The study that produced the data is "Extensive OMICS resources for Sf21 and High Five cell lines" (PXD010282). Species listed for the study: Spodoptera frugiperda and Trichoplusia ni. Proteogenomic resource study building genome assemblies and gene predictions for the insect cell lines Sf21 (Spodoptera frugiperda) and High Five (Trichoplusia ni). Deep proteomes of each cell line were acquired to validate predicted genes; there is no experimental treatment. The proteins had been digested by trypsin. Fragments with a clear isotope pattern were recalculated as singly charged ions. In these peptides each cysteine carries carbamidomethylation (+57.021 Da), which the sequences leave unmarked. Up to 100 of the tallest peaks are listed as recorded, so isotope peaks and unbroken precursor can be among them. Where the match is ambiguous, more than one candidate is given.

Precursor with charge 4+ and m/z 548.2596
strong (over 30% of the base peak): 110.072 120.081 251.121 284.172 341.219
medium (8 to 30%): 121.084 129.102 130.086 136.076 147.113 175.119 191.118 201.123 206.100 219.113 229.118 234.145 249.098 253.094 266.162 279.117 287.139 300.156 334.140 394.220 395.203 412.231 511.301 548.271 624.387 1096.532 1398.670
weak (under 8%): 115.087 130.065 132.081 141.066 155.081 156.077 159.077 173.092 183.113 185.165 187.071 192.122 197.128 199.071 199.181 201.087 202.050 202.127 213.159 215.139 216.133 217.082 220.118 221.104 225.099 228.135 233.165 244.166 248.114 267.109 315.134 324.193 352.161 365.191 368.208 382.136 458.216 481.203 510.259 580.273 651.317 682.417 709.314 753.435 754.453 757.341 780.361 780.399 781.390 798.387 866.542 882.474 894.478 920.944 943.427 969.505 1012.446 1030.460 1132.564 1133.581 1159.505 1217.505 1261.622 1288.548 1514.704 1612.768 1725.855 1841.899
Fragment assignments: y1 +K at 147.11, y2 +H at 284.17, y3 +Q at 412.23, y4 +V at 511.30, y5 +I at 624.39, y6 +E at 753.44, y7 +E at 882.47, y8 +S at 969.51, y9 +Y at 1132.56, y10 +E at 1261.62, y11 +H at 1398.67, y12++ +D at 757.34, y13 +V at 1612.77, y14 +L at 1725.86, y15++ +D at 920.94, b2 +MF at 279.12, y1-H2O at 129.10, y1-NH3 at 130.09, y2-H2O at 266.16, y3-H2O at 394.22, y3-NH3 at 395.20, y6-H2O++ at 368.21, y13-NH3++ at 798.39, a2 at 251.12, int. AD-CO at 159.08, int. LV-CO at 185.17, int. AD at 187.07, int. FA-CO at 191.12, int. SE-H2O at 199.07, int. DL-CO at 201.12, int. LV at 213.16, int. SE at 217.08, int. FA at 219.11, int. DH-CO at 225.10, int. VQ at 228.14, int. DL at 229.12, int. HE-H2O at 249.10, int. DH at 253.09, int. HE at 267.11, int. ADL at 300.16, int. FAD at 334.14, int. IVQ at 341.22, int. VDH at 352.16, int. DHE at 382.14, int. VDHE at 481.20, immonium H at 110.07, immonium F at 120.08, immonium Y at 136.08, immonium F isotope at 121.08, int. FA-CO isotope at 192.12, int. DL-CO isotope at 202.13, int. FA isotope at 220.12
Leading candidate: MFADLVDHEYSEEIVQHK (high)
Elemental formula: C97H144N24O32S
Monoisotopic mass: 2189.0099 Da
Share of listed intensity explained: 70%
Bond coverage: 16 of 17
Observed mass: 2189.009 Da
Order not fixed by the main ion series: M1-F2